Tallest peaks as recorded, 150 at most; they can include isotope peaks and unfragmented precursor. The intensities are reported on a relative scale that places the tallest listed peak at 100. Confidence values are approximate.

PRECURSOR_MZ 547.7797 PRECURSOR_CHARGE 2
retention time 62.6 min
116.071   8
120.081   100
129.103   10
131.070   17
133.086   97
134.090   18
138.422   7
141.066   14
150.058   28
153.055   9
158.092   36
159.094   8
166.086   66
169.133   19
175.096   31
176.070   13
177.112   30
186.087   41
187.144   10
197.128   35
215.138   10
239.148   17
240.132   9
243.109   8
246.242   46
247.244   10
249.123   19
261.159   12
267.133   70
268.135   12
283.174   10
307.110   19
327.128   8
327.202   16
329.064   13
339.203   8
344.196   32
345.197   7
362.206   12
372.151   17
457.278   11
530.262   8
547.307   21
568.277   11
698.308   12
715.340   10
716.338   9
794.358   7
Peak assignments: [(120.081, "Imm-F"), (267.133, "y2"), (166.086, "y1"), (186.087, "b2"), (158.092, "a2"), (197.128, "int(PV)"), (344.196, "int(PVF)"), (169.133, "int(PV-CO)"), (249.123, "y2-H2O"), (372.151, "b4"), (362.206, "y3-H2O"), (261.159, "int(FL)"), (268.135, "y2 isotope"), (698.308, "b7-NH3"), (568.277, "b6"), (457.278, "int(PVFL)"), (187.144, "int(LT-CO)"), (715.340, "b7"), (215.138, "int(LT)"), (716.338, "b7 isotope"), (243.109, "b3"), (159.094, "a2 isotope"), (345.197, "int(PVF) isotope")]
Candidates, best first:
1. NAGEPVFLTF (secure)
Modifications: none | Calculated monoisotopic mass: 1093.5444 Da | Precursor error: +0.4 ppm | Matched intensity: 55% | Backbone bonds with an ion: 7 of 9 | Observed mass: 1093.545 Da

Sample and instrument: The digesting enzyme was trypsin. For these measurements the instrument was Q Exactive and fragmentation was done by HCD.